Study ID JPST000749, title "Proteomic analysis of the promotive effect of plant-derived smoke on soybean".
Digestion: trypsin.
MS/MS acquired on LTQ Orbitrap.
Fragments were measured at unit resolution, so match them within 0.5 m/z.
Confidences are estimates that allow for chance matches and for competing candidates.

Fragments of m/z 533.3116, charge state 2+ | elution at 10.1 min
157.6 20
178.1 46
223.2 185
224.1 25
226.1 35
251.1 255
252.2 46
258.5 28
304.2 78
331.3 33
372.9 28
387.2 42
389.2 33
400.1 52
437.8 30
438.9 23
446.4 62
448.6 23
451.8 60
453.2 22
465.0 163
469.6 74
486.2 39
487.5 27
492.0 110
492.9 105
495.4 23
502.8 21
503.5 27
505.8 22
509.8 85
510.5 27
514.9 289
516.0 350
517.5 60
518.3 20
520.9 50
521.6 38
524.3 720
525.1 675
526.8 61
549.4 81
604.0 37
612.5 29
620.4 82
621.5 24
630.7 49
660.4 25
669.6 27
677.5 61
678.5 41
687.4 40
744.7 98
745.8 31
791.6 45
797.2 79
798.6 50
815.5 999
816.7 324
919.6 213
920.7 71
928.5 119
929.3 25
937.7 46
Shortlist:
1. HIANIAGNKK (75%)
2. HIANLAGNKK (25%)
I/L variants: identical fragment masses.
Measured neutral mass: 1064.609 Da
Ions assigned under the best match:
- 389.2: y3
- 446.4: y4
- 517.5: y5
- 744.7: y7
- 815.5: y8
- 928.5: y9
- 465.0: y9++
- 251.1: b2
- 549.4: b5
- 620.4: b6
- 677.5: b7
- 791.6: b8
- 919.6: b9
- 798.6: y8-NH3
- 304.2: b3-H2O
- 660.4: b7-NH3
- 223.2: a2
- 524.3: p-H2O++
- 518.3: y5 isotope
- 621.5: b6 isotope
- 745.8: y7 isotope
- 816.7: y8 isotope
- 920.7: b9 isotope